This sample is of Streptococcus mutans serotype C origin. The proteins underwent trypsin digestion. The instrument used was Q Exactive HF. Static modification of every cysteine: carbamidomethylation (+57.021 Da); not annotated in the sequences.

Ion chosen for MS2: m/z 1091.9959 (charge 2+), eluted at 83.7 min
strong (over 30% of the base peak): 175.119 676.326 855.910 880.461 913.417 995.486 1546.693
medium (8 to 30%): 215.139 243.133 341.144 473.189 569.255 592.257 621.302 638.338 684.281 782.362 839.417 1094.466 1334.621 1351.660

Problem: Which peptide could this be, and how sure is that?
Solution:
- LEDDFPDQLDDLESGYRR | confident, 99%

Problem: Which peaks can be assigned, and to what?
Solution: y(1) at 175.119; y(5) at 638.338; y(7) at 880.461; y(8) at 995.486; y(11) at 1351.660; y(11)^2+ at 676.326; y(13)^2+ at 782.362; y(14)^2+ at 855.910; y(15)^2+ at 913.417; b(2) at 243.133; b(4) at 473.189; y(5)-NH3 at 621.302; y(11)-NH3 at 1334.621; y(13)-NH3 at 1546.693; a(2) at 215.139; PDQ internal at 341.144; PDQLD internal at 569.255; PDQLDD internal at 684.281

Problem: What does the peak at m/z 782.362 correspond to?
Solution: The signal at m/z 782.362 corresponds to y(13)^2+, namely the last 13 residues (PDQLDDLESGYRR), charge 2+.

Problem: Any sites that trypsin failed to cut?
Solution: Count: 1. Location: after R17.

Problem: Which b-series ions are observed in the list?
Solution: b2 and b4.

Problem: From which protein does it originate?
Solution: Septation ring formation regulator EzrA (ezrA, Q8DTQ3), residues 227 to 244.